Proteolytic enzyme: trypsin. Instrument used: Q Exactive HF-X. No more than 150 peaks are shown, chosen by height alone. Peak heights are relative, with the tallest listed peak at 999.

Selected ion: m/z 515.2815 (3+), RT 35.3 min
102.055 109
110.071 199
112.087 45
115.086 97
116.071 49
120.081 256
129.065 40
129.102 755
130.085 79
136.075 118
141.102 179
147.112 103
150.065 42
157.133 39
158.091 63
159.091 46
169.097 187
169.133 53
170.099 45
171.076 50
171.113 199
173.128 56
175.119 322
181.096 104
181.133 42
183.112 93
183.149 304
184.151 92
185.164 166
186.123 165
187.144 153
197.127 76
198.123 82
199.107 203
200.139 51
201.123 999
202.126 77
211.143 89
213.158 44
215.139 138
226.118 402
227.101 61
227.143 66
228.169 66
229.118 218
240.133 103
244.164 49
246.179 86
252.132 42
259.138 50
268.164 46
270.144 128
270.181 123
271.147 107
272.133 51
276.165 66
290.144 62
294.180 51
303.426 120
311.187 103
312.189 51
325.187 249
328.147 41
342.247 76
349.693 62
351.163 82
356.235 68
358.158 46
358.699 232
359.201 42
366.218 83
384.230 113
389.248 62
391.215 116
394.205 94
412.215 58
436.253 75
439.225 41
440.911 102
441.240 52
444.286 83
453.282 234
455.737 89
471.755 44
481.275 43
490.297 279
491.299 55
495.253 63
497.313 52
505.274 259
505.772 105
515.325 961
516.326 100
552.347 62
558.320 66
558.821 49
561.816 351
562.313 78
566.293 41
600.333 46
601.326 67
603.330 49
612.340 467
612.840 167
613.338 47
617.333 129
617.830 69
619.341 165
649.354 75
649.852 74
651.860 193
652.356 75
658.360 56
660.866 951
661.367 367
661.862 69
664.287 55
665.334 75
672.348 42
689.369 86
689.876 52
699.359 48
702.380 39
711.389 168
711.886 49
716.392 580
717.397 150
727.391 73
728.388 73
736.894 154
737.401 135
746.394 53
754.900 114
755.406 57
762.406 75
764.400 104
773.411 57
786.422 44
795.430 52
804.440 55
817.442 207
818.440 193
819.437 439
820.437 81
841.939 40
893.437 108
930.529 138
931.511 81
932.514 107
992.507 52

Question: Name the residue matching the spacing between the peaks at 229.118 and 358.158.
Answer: Observed 129.040, residue mass 129.043, matched to glutamate (E).

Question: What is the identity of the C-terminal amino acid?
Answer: That is arginine (R).

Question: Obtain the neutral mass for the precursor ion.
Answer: 1542.823 Da, obtained as 3 × (m/z − 1.00728).

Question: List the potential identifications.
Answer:
* DLEAK[Carbamidomethyl]LTPETLTR (confidence 0.85)

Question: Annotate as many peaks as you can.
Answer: 175.12 is y1, 276.17 is y2, 389.25 is y3, 490.30 is y4, 619.34 is y5, 716.39 is y6, 358.70 is y6++, 817.44 is y7, 930.53 is y8, 558.32 is y9++, 658.36 is y11++, 229.12 is b2, 358.16 is b3, 727.39 is b6, 158.09 is y1-NH3, 259.14 is y2-NH3, 186.12 is y3-H2O++, 601.33 is y5-H2O, 699.36 is y6-NH3, 349.69 is y6-H2O++, 649.35 is y11-H2O++, 201.12 is a2, 294.18 is internal LTP-H2O, 312.19 is internal LTP, 328.15 is internal TPE, 102.06 is Imm-E, 112.09 is Imm-R-NH3, 202.13 is a2 isotope, 359.20 is y6++ isotope, 491.30 is y4 isotope, 558.82 is y9++ isotope, 649.85 is y11-H2O++ isotope, 717.40 is y6 isotope, 818.44 is y7 isotope